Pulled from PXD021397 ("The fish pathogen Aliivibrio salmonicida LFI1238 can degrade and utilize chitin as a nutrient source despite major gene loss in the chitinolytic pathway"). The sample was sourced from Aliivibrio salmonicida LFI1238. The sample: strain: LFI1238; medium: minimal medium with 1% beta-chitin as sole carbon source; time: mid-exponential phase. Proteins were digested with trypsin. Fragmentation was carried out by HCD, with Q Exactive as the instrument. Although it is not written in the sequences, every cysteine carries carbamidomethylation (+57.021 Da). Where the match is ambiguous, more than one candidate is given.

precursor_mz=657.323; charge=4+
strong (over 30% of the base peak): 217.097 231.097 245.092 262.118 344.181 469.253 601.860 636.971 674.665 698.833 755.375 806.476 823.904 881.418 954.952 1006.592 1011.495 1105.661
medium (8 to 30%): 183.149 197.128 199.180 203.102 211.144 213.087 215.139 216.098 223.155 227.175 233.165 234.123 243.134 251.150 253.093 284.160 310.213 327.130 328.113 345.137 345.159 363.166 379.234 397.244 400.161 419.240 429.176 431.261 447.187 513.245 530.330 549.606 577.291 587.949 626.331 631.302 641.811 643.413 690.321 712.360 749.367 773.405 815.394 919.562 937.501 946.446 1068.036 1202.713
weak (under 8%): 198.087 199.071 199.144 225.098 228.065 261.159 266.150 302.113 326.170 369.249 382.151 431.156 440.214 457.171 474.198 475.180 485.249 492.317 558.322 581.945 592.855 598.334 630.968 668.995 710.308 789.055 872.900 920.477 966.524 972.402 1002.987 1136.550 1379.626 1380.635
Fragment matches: y3 +PFR = 419.240, y7 = 937.501, y7 2+ = 469.253, y9 2+ +TD = 577.291, y10 2+ +E = 641.811, y11 2+ +N = 698.833, y12 2+ +I = 755.375, y13 2+ +H = 823.904, y13 3+ = 549.606, y14 2+ +D = 881.418, y14 3+ = 587.949, y15 2+ +F = 954.952, y15 3+ = 636.971, y16 2+ +I = 1011.495, y16 3+ = 674.665, y17 2+ +I = 1068.036, y17 3+ = 712.360, y19 3+ +TE = 789.055, b2 +FN = 262.118, b3 +T = 363.166, y6-NH3 = 773.405, y7-NH3 = 920.477, y9-NH3 = 1136.550, y11-NH3 = 1379.626, y11-NH3 2+ = 690.321, y13-NH3 2+ = 815.394, y14-NH3 2+ = 872.900, y15-NH3 2+ = 946.446, y16-NH3 2+ = 1002.987, b2-NH3 = 245.092, b3-H2O = 345.159, b4-H2O = 474.198, b4-NH3 = 475.180, a2 = 234.123, internal-NT-H2O = 198.087, internal-II-CO = 199.180, internal-TE-CO = 203.102, internal-TE-H2O = 213.087, internal-EI-CO = 215.139, internal-NT = 216.098, internal-HI-CO = 223.155, internal-DH-CO = 225.098, internal-II = 227.175, internal-TE = 231.097, internal-IF-CO = 233.165, internal-EI = 243.134, internal-HI = 251.150, internal-DH = 253.093, internal-IF = 261.159, internal-TEI-H2O = 326.170, internal-NTE-H2O = 327.130, internal-TEI = 344.181, internal-NTE = 345.137, internal-FDH = 400.161, internal-IFDH = 513.245, y11-NH3 13C = 1380.635
Proposed sequence: FNTEIIFDHINETDFSQRPFR [secure]
Modified residues: none
Formula: C119H172N32O36
Theoretical neutral mass: 2625.2612 Da
Explained intensity: 65%
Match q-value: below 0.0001
Species: Aliivibrio salmonicida